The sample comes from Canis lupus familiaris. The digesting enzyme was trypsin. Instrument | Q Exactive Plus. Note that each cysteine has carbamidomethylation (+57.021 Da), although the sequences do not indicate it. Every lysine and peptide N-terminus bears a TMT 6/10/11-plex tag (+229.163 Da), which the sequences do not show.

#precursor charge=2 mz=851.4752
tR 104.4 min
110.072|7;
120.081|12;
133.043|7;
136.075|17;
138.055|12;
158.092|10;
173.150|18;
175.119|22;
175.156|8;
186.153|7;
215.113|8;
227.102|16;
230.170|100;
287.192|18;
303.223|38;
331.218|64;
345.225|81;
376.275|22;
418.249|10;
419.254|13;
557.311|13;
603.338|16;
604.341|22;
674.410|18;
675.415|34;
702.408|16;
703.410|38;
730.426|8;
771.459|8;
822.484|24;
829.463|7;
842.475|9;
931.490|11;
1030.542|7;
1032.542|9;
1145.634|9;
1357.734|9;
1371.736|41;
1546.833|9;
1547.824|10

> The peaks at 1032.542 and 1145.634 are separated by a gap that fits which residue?
The gap amounts to 113.092; the matching residue is leucine or isoleucine (L/I) at residue mass 113.084.

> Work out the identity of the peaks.
175.119 -> y1 | 345.225 -> y3 | 1032.542 -> y9 | 1145.634 -> y10 | 1371.736 -> y12 | 331.218 -> b1 | 557.311 -> b3 | 771.459 -> b5 | 931.490 -> b6 | 1030.542 -> b7 | 1357.734 -> b10 | 158.092 -> y1-NH3 | 215.113 -> y2-NH3 | 303.223 -> a1 | 842.475 -> precursor-H2O++ | 227.102 -> int. PE | 133.043 -> immonium C(cam) | 230.170 -> tag ion

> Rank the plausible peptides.
TPEITCVVLDLGR
Reliability: secure, 99%